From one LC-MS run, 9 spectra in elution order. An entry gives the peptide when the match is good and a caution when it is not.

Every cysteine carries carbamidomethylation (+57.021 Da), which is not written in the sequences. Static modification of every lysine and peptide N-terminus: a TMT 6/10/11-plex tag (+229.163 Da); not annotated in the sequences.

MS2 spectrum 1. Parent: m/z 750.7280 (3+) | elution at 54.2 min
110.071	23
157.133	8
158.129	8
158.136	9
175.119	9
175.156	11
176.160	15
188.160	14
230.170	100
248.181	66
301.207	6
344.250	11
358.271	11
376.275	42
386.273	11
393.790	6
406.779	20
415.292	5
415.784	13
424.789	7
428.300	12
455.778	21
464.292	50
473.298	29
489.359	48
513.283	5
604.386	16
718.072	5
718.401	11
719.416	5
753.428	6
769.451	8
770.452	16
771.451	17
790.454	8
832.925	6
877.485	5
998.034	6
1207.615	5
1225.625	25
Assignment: RKS(+79.97)N(+0.98)FSNSADDIK (0.90)
Mass error: -1.8 ppm
Matched peaks:
376.275	y1
489.359	y2
604.386	y3
719.416	y4
790.454	y5
877.485	y6
1225.625	y9
386.273	b1
513.283	b4^2+
1207.615	y9-H2O
406.779	b3-H3PO4^2+
464.292	b4-H3PO4^2+
718.072	prec-H3PO4^3+
230.170	tag ion
718.401	prec-H3PO4^3+ isotope

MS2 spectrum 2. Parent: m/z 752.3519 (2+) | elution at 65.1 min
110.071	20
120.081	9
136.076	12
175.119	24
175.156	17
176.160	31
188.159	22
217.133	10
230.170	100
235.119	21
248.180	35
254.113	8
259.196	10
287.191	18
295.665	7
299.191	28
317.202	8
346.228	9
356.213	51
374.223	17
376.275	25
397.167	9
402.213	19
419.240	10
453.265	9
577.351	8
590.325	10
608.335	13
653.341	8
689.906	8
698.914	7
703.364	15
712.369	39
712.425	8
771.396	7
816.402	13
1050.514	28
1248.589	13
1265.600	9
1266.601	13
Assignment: GS(+79.97)PHYFSPFR (0.99)
Mass error: -1.2 ppm
Matched peaks:
175.119	y1
419.240	y3
653.341	y5
816.402	y6
1050.514	y8
287.191	b1
402.213	y3-NH3
356.213	b2-H3PO4
453.265	b3-H3PO4
590.325	b4-H3PO4
259.196	a1
703.364	prec-H3PO4^2+
110.071	imm. H
120.081	imm. F
136.076	imm. Y
230.170	tag ion

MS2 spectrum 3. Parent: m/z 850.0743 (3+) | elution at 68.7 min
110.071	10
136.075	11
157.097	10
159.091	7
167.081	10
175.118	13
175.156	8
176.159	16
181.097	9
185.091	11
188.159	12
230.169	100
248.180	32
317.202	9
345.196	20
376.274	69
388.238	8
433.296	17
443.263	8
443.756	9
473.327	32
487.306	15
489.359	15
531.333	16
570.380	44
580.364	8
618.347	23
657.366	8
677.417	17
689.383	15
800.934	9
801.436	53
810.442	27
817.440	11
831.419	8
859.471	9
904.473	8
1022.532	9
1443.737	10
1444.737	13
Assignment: VASMAQSAPSEAPSCS(+79.97)PFGK with an M+1 precursor (0.65); alternatively VASMAQSAPSEAPS(+79.97)CSPFGK with an M+1 precursor (0.15); alternatively VASMAQSAPS(+79.97)EAPSCSPFGK with an M+1 precursor (0.10)
These differ only in where the modification sits.
Matched peaks, taking the likeliest candidate:
376.274	y1
433.296	y2
580.364	y3
677.417	y4
487.306	b3
618.347	b4
689.383	b5
817.440	b6
904.473	b7
230.169	tag ion

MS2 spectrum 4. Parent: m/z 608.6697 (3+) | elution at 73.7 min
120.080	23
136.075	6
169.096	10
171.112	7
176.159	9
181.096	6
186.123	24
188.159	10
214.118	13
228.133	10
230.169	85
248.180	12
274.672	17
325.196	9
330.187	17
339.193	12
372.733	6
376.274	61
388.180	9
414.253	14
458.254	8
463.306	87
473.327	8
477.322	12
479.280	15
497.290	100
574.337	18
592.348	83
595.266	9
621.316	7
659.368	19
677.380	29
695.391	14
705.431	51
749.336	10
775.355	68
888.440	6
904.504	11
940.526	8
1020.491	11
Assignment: PST(+79.97)PTINVLESK (0.95)
Mass error: +1.4 ppm
Matched peaks:
376.274	y1
463.306	y2
592.348	y3
705.431	y4
414.253	b2
595.266	b3
1020.491	b7
574.337	y3-H2O
497.290	b3-H3PO4
695.391	b5-H3PO4
775.355	b5-H2O
888.440	b6-H2O
186.123	internal NV-CO
214.118	internal NV
228.133	internal IN
230.169	tag ion

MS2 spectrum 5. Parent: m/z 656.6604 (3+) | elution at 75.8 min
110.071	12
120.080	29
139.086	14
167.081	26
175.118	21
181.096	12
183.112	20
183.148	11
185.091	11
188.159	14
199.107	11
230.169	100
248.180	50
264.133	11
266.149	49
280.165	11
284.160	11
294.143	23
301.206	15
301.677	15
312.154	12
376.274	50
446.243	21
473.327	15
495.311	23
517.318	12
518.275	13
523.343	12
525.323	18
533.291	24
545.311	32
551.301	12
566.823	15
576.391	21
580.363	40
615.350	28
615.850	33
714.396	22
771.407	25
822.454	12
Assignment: AYSPTCS(+79.97)PTLGFK with an M+1 precursor (0.40); alternatively AYSPT(+79.97)CSPTLGFK with an M+1 precursor (0.10); alternatively AYS(+79.97)PTCSPTLGFK with an M+1 precursor (0.10); alternatively AYSPTCSPT(+79.97)LGFK with an M+1 precursor (0.05)
These differ only in where the modification sits.
Matched peaks, taking the likeliest candidate:
376.274	y1
523.343	y2
580.363	y3
301.206	b1
551.301	b3
533.291	b3-H2O
120.080	imm. F
230.169	tag ion

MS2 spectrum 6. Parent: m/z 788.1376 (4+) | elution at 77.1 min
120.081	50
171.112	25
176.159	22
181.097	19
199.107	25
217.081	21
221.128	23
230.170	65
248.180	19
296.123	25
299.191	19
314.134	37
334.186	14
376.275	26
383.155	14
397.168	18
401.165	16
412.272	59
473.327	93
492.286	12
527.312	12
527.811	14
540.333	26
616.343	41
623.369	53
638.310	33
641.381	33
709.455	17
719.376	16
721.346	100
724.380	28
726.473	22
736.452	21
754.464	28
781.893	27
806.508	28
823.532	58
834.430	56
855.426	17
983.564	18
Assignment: S(+79.97)LQTLPTDSSTFDTDTFCPPRPK (0.99)
Mass error: +0.6 ppm
Matched peaks:
376.275	y1
473.327	y2
823.532	y5
412.272	y5^2+
983.564	y6
492.286	y6^2+
616.343	y8^2+
724.380	y10^2+
781.893	y11^2+
855.426	y12^2+
397.168	b1
638.310	b3
709.455	y4-NH3
806.508	y5-NH3
540.333	b3-H3PO4
641.381	b4-H3PO4
721.346	b4-H2O
754.464	b5-H3PO4
834.430	b5-H2O
171.112	internal PT-CO
181.097	internal PT-H2O
199.107	internal PT
217.081	internal TD
296.123	internal PTD-H2O
314.134	internal PTD
401.165	internal PTDS
120.081	imm. F
230.170	tag ion

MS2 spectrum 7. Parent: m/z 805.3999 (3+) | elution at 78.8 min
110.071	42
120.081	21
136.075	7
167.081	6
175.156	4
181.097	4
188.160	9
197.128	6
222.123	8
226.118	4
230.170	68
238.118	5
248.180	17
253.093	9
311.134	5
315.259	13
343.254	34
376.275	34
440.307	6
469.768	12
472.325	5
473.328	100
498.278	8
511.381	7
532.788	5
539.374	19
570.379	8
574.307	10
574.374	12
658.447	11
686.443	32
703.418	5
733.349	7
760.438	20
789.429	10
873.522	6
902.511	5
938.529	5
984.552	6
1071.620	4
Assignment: IPVFHN(+0.98)GS(+79.97)T(+79.97)PTLGETPK (0.90)
Mass error: +1.7 ppm
Matched peaks:
376.275	y1
473.328	y2
574.374	y3
703.418	y4
760.438	y5
873.522	y6
1071.620	y8
343.254	b1
440.307	b2
539.374	b3
686.443	b4
938.529	b6
469.768	b6^2+
498.278	b7^2+
532.788	b8-H3PO4^2+
315.259	a1
511.381	a3
658.447	a4
197.128	internal PV
253.093	internal HN(+0.98)
110.071	imm. H
120.081	imm. F
230.170	tag ion

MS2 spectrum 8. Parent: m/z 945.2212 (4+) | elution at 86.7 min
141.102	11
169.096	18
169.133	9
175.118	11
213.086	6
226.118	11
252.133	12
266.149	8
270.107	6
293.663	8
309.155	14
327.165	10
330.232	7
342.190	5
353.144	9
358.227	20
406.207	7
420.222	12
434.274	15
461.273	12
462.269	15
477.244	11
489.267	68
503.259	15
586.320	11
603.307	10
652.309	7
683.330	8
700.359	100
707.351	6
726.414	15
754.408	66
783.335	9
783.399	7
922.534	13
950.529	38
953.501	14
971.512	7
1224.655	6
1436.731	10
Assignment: GAMPPAPVPAGTPAPPGPATMM(+15.99)PDGTLGLT(+79.97)PPTTER with an M+1 precursor (0.85)
Matched peaks:
175.118	y1
603.307	y5
700.359	y6
358.227	b2
489.267	b3
586.320	b4
754.408	b6
950.529	b8
683.330	y6-NH3
783.399	y7-H3PO4
953.501	y9-H3PO4
1224.655	y12-H3PO4
1436.731	y14-H3PO4
330.232	a2
461.273	a3
726.414	a6
922.534	a8
141.102	internal PA-CO
169.096	internal PA
213.086	internal PD
226.118	internal PAG
252.133	internal PPG
266.149	internal PPA
270.107	internal PDG
327.165	internal PAGT
420.222	internal PAPPG
462.269	internal PPAPV

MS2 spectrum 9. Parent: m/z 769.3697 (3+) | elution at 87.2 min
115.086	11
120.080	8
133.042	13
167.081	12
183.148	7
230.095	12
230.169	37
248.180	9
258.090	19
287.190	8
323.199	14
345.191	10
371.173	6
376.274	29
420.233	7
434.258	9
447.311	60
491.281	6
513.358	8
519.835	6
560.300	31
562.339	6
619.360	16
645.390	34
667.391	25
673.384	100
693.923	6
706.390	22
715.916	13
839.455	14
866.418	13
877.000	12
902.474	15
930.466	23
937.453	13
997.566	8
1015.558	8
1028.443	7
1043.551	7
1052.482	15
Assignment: GFGS(+79.97)LPCILN(+0.98)ACSGDAK (0.85)
Mass error: -0.7 ppm
Matched peaks:
376.274	y1
447.311	y2
562.339	y3
619.360	y4
706.390	y5
866.418	y6
937.453	y7
1052.482	y8
287.190	b1
434.258	b2
491.281	b3
1028.443	b7
560.300	b4-H3PO4
673.384	b5-H3PO4
930.466	b7-H3PO4
1043.551	b8-H3PO4
230.095	internal PC-CO
258.090	internal PC
371.173	internal LPC
120.080	imm. F
133.042	imm. C(cam)
230.169	tag ion

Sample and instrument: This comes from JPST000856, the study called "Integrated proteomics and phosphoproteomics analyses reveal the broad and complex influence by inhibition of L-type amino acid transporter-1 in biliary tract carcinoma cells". Species sampled: Homo sapiens. The digesting enzyme was trypsin. Instrument: Q Exactive.